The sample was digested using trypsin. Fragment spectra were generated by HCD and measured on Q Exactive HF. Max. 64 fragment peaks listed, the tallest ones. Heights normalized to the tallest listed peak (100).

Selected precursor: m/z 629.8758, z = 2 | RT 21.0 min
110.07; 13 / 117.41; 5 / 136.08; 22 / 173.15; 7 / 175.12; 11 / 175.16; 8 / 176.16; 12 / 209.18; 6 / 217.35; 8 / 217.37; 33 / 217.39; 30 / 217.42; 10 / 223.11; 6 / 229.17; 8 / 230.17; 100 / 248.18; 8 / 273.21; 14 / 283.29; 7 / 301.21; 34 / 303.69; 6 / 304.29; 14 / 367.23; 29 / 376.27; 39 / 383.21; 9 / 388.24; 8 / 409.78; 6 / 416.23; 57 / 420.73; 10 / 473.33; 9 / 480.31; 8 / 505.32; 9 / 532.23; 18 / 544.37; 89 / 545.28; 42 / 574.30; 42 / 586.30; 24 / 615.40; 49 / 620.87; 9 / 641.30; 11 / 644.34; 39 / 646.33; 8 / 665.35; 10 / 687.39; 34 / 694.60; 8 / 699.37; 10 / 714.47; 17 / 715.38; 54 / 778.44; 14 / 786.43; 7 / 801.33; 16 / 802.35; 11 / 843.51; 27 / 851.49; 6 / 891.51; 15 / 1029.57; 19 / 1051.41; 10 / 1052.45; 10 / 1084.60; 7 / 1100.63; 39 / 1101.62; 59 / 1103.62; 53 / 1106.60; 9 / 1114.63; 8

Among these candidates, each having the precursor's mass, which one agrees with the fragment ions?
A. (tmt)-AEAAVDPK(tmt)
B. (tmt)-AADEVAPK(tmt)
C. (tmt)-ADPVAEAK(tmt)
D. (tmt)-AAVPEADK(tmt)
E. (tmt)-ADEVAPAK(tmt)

The answer is (tmt)-ADEVAPAK(tmt), option E. Matched ions (b and y): 4 for A, 6 for B, 4 for C, 2 for D and 10 for E.

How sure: 0.99
Marked peaks: tag ion (230.17) | y3 (544.37) | b2 (416.23) | b5 (715.38) | y4 (615.40) | b3 (545.28) | y1 (376.27) | b4 (644.34) | b1 (301.21) | y6 (843.51) | y5 (714.47) | a1 (273.21) | parent-H2O 2+ (620.87) | a2 (388.24)
Further peaks fit a co-eluting peptide: (tmt)-ASADLM(ox)SYC(cam)EEHAR, charge 3, m/z 628.95; its peaks: y1 (175.12) | y3 (383.21) | b4 (574.30) | y5 (641.30) | b5 (687.39) | y6 (801.33)